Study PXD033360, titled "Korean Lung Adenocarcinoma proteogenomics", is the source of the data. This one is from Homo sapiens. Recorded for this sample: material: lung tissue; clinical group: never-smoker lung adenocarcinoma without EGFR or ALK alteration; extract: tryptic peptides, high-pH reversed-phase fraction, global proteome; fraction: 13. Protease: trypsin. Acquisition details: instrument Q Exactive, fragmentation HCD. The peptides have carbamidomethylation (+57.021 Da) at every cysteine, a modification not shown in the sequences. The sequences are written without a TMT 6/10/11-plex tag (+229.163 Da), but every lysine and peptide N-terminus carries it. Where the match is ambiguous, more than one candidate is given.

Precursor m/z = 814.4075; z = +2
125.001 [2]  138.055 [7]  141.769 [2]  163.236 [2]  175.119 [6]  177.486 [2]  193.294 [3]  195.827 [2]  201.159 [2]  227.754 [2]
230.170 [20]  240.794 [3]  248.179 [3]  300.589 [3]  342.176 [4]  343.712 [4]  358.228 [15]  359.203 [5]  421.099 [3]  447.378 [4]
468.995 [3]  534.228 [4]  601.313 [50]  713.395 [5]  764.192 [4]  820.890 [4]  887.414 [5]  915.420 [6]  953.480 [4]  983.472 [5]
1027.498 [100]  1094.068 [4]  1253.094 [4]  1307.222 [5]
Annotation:
| m/z | ion |
|---|---|
| 175.119 | y1 |
| 230.170 | intact tag |
| 342.176 | y3-NH3 |
| 358.228 | b1 |
| 359.203 | y3 |
| 601.313 | b3 |
| 713.395 | y7 |
| 915.420 | b6 |
| 1027.498 | y10 |
Proposed peptide: QQDPGCPGVTPSR
Confidence: fairly high
Modified residues: only the fixed ones | Formula: C64[13C]4H111N20[15N]O23S | Calculated monoisotopic mass: 1626.7987 Da | Matched intensity: 71% | Cleavages seen: 5 of 12 | Source protein: Inactive tyrosine-protein kinase PRAG1 (PRAG1, Q86YV5) | Position in protein: 377-389 | Species: Homo sapiens